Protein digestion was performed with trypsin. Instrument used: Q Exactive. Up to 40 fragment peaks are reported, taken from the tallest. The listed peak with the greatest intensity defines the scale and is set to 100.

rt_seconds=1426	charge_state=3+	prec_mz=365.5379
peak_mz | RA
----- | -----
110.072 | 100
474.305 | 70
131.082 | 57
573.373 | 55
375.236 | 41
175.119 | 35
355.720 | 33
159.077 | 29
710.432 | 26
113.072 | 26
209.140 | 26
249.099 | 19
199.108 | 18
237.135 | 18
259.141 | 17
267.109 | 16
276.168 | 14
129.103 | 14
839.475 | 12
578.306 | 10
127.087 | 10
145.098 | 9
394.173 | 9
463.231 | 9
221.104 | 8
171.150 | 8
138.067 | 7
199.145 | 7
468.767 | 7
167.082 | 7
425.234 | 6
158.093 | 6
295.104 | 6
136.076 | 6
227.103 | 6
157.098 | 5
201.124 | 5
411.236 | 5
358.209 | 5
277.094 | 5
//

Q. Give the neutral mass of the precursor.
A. Subtract 1.00728 from the m/z and multiply the result by 3: 1093.592 Da.

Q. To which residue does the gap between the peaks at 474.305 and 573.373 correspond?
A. Measured gap 99.068 versus residue mass 99.068: a match to valine (V).

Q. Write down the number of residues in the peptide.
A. The peptide is 10 residues long.

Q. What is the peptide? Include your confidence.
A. ASPEHVVVTR
Match probability: 0.99

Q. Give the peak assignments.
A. 110.072 -> imm. H; 131.082 -> a2+; 158.093 -> y1-NH3+; 159.077 -> b2+; 171.150 -> internal VV-CO; 175.119 -> y1+; 199.108 -> internal PE-CO; 199.145 -> internal VV; 201.124 -> internal VT; 209.140 -> internal HV-CO; 227.103 -> internal PE; 237.135 -> internal HV; 249.099 -> internal EH-H2O; 259.141 -> y2-NH3+; 267.109 -> internal EH; 276.168 -> y2+; 355.720 -> y6++; 358.209 -> y3-NH3+; 375.236 -> y3+; 411.236 -> y7-H2O++; 463.231 -> internal PEHV; 468.767 -> y8++; 474.305 -> y4+; 573.373 -> y5+; 710.432 -> y6+; 839.475 -> y7+